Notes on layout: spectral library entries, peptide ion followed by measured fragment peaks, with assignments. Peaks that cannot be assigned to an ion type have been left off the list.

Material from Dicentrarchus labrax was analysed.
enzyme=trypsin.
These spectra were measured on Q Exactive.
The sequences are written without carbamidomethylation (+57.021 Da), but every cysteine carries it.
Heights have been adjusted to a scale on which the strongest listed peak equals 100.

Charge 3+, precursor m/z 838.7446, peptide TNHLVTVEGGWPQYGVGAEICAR
173.13 29 int VT-CO
175.12 15 y1
198.12 13 int PQ-CO
201.12 29 int VT
226.08 13 int EGG-H2O
226.12 80 int PQ
229.13 12 y2-NH3
244.09 24 int EGG
251.15 9 int HL
258.11 11 int GAE
353.16 26 b3
389.18 19 int PQY
406.19 15 y3
446.20 12 int PQYG
466.24 27 b4
519.27 18 y4
545.27 10 int PQYGV
565.31 29 b5
660.82 11 y12++
661.32 15 y12++ iso1
666.36 12 b6
719.35 16 y6
747.42 16 b7-H2O
765.43 9 b7
776.37 100 y7
875.44 26 y8
894.47 14 b8
914.45 14 y9-H2O
932.46 96 y9
1008.51 34 b10
1095.52 79 y10
1166.60 20 a11
1194.59 31 b11
1223.58 12 y11
1320.64 51 y12
P(correct): 99%

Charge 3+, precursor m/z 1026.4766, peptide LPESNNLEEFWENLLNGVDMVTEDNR
228.13 13 int NL
244.09 12 int EN
289.16 74 y2
316.13 21 int WE
334.16 11 int FW
357.18 14 int NLE
404.19 15 y3
430.17 21 int WEN
533.23 20 y4
634.28 74 y5
733.35 36 y6
768.39 21 b7
864.39 49 y7
897.43 21 b8
962.38 11 y8-NH3
979.42 100 y8
1078.48 17 y9
1135.51 80 y10
1156.52 21 b10-NH3
1173.54 60 b10
1232.52 27 y11-NH3
1249.55 96 y11
1359.62 13 b11
1360.62 14 y23-H2O++
1362.63 53 y12
1589.74 13 y14
1602.69 15 b13
P(correct): 99%

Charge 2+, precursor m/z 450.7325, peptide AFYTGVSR
72.08 27 immonium V
74.06 2 immonium T
120.08 100 immonium F
136.08 44 immonium Y
158.09 3 y1-NH3
175.12 9 y1
191.12 48 a2
219.11 11 b2
237.12 4 int YT-CO
245.12 4 y2-NH3
262.15 4 y2
265.12 4 int YT
283.14 3 int FY-CO
311.14 2 int FY
418.24 23 y4
519.29 29 y5
664.34 3 y6-H2O
682.35 22 y6
P(correct): 99%

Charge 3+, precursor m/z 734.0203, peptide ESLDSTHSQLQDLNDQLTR
158.09 7 y1-NH3
173.13 18 int SL-CO
175.12 37 y1
189.09 16 a2
199.07 21 b2-H2O
201.12 17 int SL
216.10 7 int SQ
217.08 13 b2
229.12 14 int LD
242.15 7 int QL
244.09 24 int QD
276.17 22 y2
312.15 16 b3-H2O
357.18 10 int LQD
389.25 18 y3
427.18 10 b4-H2O
441.17 10 int DSTH
500.28 6 y4-NH3
514.21 7 b5-H2O
517.31 53 y4
632.34 44 y5
729.35 11 y6-NH3
746.38 100 y6
752.32 13 b7-H2O
839.36 15 b8-H2O
842.44 7 y7-NH3
859.46 50 y7
878.43 7 y15++
897.41 6 b16-H2O++
927.44 7 y16-NH3++
935.95 6 y16++
957.46 12 y8-NH3
967.41 52 b9-H2O
974.49 93 y8
985.42 7 b9
986.42 7 b9 iso1
1080.50 23 b10-H2O
1084.53 7 y9-H2O
1085.52 19 y9-NH3
1098.51 12 b10
1102.55 28 y9
1208.56 10 b11-H2O
1215.63 13 y10
1323.58 17 b12-H2O
1430.72 13 y12
1431.73 14 y12 iso1
P(correct): 99%